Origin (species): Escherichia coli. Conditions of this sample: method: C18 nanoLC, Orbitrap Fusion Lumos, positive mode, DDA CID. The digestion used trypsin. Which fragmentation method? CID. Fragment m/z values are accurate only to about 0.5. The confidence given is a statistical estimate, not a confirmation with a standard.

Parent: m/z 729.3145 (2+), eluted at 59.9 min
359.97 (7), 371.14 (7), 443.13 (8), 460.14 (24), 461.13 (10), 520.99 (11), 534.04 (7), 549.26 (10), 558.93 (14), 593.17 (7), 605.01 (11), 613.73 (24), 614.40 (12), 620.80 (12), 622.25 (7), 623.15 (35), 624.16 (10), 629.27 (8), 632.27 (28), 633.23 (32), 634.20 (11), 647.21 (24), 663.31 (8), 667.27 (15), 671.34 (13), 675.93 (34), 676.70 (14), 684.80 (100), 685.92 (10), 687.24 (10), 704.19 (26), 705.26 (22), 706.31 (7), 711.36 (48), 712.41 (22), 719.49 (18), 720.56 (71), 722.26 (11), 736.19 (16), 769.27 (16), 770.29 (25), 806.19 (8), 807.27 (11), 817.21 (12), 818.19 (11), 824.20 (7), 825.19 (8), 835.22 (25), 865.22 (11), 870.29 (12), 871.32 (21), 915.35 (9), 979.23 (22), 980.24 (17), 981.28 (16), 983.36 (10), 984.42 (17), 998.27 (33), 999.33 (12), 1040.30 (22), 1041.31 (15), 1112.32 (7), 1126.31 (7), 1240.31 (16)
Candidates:
1. ETTFNELM(diox)NQQA | 0.90
Mods: dioxidation on M8 | Theoretical neutral mass: 1456.6140 Da | Precursor mass error: +0.3 ppm | Bonds covered: 8 of 11 | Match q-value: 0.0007 | Protein match: Trigger factor (tig, P0A851) | Residues: 421-432 | Measured neutral mass: 1456.614 Da | Order not fixed by the main ion series: E1-T3, Q11-A12
Peak labels:
443.13  y4-NH3
460.14  y4
593.17  b5
605.01  y5-H2O
623.15  y5
624.16  y5 isotope
704.19  b6-H2O
720.56  precursor-H2O^2
722.26  b6
736.19  y6
807.27  a7
817.21  b7-H2O
835.22  b7
865.22  y7
979.23  y8
998.27  b8
999.33  b8 isotope
1112.32  b9
1126.31  y9
1240.31  b10